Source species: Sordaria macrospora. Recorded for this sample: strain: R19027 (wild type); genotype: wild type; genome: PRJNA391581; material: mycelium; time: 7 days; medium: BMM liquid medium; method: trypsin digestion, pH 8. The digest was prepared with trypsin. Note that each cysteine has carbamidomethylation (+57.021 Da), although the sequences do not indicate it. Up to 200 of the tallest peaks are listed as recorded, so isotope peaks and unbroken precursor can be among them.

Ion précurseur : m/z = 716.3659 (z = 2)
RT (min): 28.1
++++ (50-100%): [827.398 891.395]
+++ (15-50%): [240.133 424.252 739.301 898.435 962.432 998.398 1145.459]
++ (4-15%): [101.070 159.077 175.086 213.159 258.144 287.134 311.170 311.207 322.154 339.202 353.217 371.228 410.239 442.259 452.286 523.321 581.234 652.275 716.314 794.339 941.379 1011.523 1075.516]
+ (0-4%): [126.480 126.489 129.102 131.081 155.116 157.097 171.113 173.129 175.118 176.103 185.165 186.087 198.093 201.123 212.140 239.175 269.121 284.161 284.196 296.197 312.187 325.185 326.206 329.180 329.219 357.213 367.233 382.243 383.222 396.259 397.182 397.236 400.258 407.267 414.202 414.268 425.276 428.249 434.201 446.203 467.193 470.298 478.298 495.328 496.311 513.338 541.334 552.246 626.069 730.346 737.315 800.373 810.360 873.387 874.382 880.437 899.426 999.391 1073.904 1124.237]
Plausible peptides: {"VGTVLAPGGGATEM[Oxidation]R": "99%"}
Molecular formula: C59H102N18O21S; Calculated mass: 1430.7188 Da; Mass error: -1.1 ppm; Protein's organism: Sordaria macrospora; Precursor neutral mass: 1430.717 Da
Assigned peaks: 891.395 is y9; 827.398 is y9-CH4SO; 962.432 is y10; 898.435 is y10-CH4SO; 240.133 is b3-H2O; 1075.516 is y11; 1011.523 is y11-CH4SO; 523.321 is b6-H2O; 258.144 is b3; 287.134 is internal GGAT; 339.202 is b4-H2O; 371.228 is internal GTVL; 794.339 is y8; 452.286 is b5-H2O; 322.154 is y2; 446.203 is y9 2+; 730.346 is y8-CH4SO; 329.219 is a4; 175.118 is y1; 357.213 is b4; 284.196 is internal VLA; 873.387 is y9-H2O; 513.338 is a6; 541.334 is b6; 470.298 is b5; 186.087 is internal GGA; 737.315 is y7; 129.102 is a2; 414.202 is y9-CH4SO 2+; 552.246 is y4; 157.097 is b2